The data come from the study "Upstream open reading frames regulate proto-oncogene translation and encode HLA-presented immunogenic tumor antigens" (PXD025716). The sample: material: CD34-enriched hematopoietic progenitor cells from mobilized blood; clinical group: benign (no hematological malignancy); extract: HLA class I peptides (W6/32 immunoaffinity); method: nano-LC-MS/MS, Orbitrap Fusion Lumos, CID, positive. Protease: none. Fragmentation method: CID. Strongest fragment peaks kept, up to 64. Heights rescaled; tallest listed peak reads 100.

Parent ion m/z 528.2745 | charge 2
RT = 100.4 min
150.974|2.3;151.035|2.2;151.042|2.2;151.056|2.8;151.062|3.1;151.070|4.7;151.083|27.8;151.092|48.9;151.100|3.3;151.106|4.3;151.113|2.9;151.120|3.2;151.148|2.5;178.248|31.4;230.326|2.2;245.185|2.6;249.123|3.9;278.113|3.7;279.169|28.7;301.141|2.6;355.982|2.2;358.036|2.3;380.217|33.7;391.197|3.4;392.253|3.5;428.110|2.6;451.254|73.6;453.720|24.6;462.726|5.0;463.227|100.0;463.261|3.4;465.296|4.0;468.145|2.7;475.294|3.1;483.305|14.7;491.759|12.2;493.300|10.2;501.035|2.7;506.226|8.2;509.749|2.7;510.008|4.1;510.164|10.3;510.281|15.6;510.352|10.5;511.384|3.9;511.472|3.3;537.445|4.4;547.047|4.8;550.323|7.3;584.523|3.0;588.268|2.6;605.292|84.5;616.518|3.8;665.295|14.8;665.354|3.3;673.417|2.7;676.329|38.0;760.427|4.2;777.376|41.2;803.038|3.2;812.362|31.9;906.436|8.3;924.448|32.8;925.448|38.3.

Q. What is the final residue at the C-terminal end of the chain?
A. Leucine or isoleucine [L/I].

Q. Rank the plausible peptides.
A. NYLDVATFL
Conf.: confident, 99%

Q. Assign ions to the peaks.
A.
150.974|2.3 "?";151.035|2.2 "?";151.042|2.2 "?";151.056|2.8 "?";151.062|3.1 "?";151.070|4.7 "?";151.083|27.8 "?";151.092|48.9 "?";151.100|3.3 "?";151.106|4.3 "?";151.113|2.9 "?";151.120|3.2 "?";151.148|2.5 "?";178.248|31.4 "?";230.326|2.2 "?";245.185|2.6 "?";249.123|3.9 "internal TF";278.113|3.7 "b2";279.169|28.7 "y2";301.141|2.6 "?";355.982|2.2 "?";358.036|2.3 "?";380.217|33.7 "y3";391.197|3.4 "b3";392.253|3.5 "?";428.110|2.6 "?";451.254|73.6 "y4";453.720|24.6 "?";462.726|5.0 "?";463.227|100.0 "?";463.261|3.4 "?";465.296|4.0 "?";468.145|2.7 "?";475.294|3.1 "?";483.305|14.7 "?";491.759|12.2 "?";493.300|10.2 "?";501.035|2.7 "?";506.226|8.2 "b4";509.749|2.7 "?";510.008|4.1 "?";510.164|10.3 "?";510.281|15.6 "?";510.352|10.5 "?";511.384|3.9 "?";511.472|3.3 "?";537.445|4.4 "?";547.047|4.8 "?";550.323|7.3 "y5";584.523|3.0 "?";588.268|2.6 "b5-NH3";605.292|84.5 "b5";616.518|3.8 "?";665.295|14.8 "?";665.354|3.3 "y6";673.417|2.7 "?";676.329|38.0 "b6";760.427|4.2 "y7-H2O";777.376|41.2 "b7";803.038|3.2 "?";812.362|31.9 "?";906.436|8.3 "b8-H2O";924.448|32.8 "b8";925.448|38.3 "b8 iso1".

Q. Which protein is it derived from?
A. Activating signal cointegrator 1 complex subunit 3 (ASCC3, Q8N3C0), residues 653 to 661.